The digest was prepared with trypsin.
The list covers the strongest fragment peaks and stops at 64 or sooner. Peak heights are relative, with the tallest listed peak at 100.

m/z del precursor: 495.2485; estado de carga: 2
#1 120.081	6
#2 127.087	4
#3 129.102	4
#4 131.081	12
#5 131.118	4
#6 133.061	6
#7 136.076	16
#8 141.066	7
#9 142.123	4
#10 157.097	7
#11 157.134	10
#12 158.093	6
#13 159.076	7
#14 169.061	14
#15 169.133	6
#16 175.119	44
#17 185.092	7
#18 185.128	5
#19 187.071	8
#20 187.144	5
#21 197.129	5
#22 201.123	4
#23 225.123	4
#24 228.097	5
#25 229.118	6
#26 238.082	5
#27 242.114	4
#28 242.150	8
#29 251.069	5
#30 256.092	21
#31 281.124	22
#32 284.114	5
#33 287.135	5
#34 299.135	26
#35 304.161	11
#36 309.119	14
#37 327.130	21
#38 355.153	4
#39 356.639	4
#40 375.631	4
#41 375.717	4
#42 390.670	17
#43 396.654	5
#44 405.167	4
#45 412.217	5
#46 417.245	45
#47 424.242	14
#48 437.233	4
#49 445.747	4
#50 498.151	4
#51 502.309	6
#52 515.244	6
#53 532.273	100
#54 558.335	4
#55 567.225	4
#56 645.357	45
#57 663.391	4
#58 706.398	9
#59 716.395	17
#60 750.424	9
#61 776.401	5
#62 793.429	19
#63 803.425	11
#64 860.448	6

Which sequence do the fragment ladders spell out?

The precursor is at m/z 495.2485, its charge is 2+, and its neutral mass is 988.482 Da.

y ladder (C-terminus first), start = water + proton (19.018):
y1 175.119: +156.101 = R
y2 304.161: +129.042 = E
y3 417.245: +113.084 = L/I
y4 532.273: +115.028 = D
y5 645.357: +113.084 = L/I
y6 716.395: +71.038 = A
y7 803.425: +87.030 = S
y8 860.448: +57.023 = G
The whole peptide (MH+) lies 129.04 above the last y ion, matching E

Sequence matched: EGSAIDLER (theoretical mass 988.483 Da). Caveat: nothing in these steps tells L from I.

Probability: 99%
Marked peaks: 157.134 internal-AI-CO; 158.093 y1-NH3; 159.076 a2; 169.061 b2-H2O; 175.119 y1; 185.128 internal-AI; 187.071 b2; 201.123 internal-ID-CO; 229.118 internal-ID; 256.092 b3-H2O; 287.135 y2-NH3; 304.161 y2; 327.130 b4-H2O; 417.245 y3; 515.244 y4-NH3; 532.273 y4; 645.357 y5; 716.395 y6; 803.425 y7; 860.448 y8